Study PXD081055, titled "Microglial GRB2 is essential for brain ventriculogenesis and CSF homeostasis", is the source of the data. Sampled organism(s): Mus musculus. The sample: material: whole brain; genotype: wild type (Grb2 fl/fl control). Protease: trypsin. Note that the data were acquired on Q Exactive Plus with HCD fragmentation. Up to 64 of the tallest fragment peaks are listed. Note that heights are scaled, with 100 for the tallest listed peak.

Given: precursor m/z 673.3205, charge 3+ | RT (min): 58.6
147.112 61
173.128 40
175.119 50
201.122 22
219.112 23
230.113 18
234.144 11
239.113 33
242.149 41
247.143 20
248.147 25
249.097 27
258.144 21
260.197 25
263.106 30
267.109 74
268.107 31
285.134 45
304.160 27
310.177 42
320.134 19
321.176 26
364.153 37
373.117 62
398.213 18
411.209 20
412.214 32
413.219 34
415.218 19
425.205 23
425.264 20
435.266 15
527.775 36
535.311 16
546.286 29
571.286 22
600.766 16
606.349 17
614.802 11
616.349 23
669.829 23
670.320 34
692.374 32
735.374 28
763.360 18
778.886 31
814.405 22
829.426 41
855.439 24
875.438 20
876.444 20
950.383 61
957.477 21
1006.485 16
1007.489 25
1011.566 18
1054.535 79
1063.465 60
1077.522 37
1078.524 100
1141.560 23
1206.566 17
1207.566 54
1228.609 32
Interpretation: ENM[Oxidation]ASLQSSPQHQELFR (very strong)
Modifications: oxidation on M3
Explained intensity: 29%
Bond coverage: 11 of 16
Protein's organism: Mus musculus
Precursor neutral mass: 2016.940 Da
What each peak is: 175.119 = y(1); 373.117 = b(3)-H2O; 415.218 = y(6)^2; 435.266 = y(3); 527.775 = y(8)^2; 571.286 = y(9)^2; 614.802 = y(10)^2; 669.829 = y(11)-H2O^2; 670.320 = y(11)-NH3^2; 692.374 = y(5); 735.374 = y(12)^2; 778.886 = y(13)^2; 814.405 = y(14)^2; 829.426 = y(6); 957.477 = y(7); 1054.535 = y(8); 1141.560 = y(9); 1228.609 = y(10)